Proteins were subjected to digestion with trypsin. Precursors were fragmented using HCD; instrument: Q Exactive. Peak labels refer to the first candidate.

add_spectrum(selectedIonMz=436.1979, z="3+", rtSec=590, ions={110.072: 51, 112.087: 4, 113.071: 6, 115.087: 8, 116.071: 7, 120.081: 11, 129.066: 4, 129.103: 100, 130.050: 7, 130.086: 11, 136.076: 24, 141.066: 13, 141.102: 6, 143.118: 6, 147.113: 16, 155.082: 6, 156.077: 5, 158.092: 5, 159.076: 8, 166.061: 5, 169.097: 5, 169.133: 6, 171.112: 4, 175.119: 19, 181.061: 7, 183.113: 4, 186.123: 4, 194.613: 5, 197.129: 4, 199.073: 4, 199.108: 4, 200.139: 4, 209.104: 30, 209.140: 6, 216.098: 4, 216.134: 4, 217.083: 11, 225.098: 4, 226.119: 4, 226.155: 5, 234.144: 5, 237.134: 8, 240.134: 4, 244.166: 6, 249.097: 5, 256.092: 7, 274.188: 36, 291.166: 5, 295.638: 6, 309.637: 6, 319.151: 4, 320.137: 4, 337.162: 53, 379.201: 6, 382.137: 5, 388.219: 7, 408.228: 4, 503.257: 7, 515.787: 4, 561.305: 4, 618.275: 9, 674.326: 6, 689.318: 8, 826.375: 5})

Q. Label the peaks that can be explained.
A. 110.07 H immonium, 112.09 R-NH3 immonium, 158.09 y1-NH3, 175.12 y1, 217.08 a2, 274.19 y2, 309.64 b5 2+, 382.14 b3, 503.26 y4, 618.28 b5, 689.32 y6, 826.38 y7

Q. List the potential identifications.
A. DEHVHADNDVR [very high, 99%]